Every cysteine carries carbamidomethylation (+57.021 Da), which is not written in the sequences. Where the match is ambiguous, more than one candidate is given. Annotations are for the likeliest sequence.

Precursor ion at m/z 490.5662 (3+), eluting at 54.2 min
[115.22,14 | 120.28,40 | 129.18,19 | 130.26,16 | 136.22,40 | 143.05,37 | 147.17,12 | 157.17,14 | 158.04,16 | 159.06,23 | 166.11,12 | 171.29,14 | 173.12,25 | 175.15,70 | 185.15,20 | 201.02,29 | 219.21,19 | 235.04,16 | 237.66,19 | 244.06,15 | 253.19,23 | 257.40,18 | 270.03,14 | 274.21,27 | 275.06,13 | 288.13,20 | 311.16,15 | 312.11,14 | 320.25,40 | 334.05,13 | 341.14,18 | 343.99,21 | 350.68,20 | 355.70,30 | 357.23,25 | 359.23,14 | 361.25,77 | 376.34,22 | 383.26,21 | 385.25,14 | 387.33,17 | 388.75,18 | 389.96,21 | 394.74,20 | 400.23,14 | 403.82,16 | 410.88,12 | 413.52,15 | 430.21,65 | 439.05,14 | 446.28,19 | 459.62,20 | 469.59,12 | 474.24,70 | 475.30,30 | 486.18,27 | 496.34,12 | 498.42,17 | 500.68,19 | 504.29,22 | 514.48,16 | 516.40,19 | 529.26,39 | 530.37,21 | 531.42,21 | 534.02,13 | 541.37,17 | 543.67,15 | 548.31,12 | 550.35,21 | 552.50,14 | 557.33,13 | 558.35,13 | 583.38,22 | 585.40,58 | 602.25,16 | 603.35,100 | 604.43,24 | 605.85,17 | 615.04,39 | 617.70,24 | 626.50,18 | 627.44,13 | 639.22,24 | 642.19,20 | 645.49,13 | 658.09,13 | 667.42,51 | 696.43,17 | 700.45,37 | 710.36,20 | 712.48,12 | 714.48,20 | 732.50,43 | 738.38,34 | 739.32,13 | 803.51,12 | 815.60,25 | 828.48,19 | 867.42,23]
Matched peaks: 136.22 [Imm-Y]; 157.17 [y_1-18]; 159.06 [Imm-W]; 175.15 [y_1]; 219.21 [b_2]; 357.23 [b_3-18]; 361.25 [y_2]; 474.24 [y_3]; 475.30 [y_3 iso1]; 504.29 [b_4]; 548.31 [y_8(2+)]; 603.35 [y_4]; 604.43 [y_4 iso1]; 626.50 [y_9(2+)]; 667.42 [b_5]; 732.50 [y_5]; 738.38 [b_6]; 739.32 [b_6 iso1]; 803.51 [y_6]; 867.42 [b_7]
Leading candidate: SMREYAEEIWR (confidence 99%)
Molecular formula: C64H96N18O20S
Theoretical neutral mass: 1468.6769 Da
Matched intensity: 31%
Bond coverage: 9 of 10
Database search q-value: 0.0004

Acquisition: Species: Methylorubrum extorquens PA1. Experimental condition: strain: PA1; material: bacterial cells. The digesting enzyme was trypsin. Peptides were fragmented with HCD and the spectra were recorded on Orbitrap Fusion. Fragments were measured at unit resolution, so match them within 0.5 m/z.